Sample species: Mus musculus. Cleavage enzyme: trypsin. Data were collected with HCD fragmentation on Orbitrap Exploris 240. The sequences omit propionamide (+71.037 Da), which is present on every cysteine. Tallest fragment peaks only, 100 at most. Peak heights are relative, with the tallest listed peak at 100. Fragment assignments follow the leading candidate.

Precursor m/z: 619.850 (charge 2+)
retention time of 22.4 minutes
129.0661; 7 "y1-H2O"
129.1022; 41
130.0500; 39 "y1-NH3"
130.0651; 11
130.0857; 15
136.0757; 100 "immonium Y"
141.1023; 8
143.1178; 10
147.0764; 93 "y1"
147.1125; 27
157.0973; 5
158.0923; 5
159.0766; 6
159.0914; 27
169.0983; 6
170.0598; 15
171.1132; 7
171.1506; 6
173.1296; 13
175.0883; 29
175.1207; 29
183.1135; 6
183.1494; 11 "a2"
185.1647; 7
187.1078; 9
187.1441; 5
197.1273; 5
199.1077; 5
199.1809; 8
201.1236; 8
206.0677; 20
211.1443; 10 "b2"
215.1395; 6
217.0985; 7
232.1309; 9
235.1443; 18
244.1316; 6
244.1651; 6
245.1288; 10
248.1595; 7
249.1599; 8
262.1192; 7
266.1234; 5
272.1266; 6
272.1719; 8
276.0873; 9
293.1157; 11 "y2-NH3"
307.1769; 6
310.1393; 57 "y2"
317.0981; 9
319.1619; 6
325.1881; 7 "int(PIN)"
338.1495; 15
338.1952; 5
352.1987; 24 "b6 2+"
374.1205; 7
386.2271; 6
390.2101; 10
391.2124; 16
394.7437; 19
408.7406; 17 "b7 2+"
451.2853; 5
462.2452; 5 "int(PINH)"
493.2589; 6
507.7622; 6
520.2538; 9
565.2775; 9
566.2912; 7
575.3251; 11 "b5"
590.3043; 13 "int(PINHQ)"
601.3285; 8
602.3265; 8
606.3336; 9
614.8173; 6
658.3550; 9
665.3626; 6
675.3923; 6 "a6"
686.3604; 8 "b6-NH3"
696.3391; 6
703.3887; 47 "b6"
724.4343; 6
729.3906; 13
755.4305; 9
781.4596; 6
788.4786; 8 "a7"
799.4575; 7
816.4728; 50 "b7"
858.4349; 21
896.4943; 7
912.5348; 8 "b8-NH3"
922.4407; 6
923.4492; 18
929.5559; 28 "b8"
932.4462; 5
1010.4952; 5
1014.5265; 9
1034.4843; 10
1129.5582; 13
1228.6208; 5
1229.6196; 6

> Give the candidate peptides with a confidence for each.
LPINHQIIYQ
Posterior probability: 0.98

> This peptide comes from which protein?
26S proteasome non-ATPase regulatory subunit 7 (Psmd7, P26516), residues 220 to 229.

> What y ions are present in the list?
y1 and y2.

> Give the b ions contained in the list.
b2, b5, b6, b7 and b8.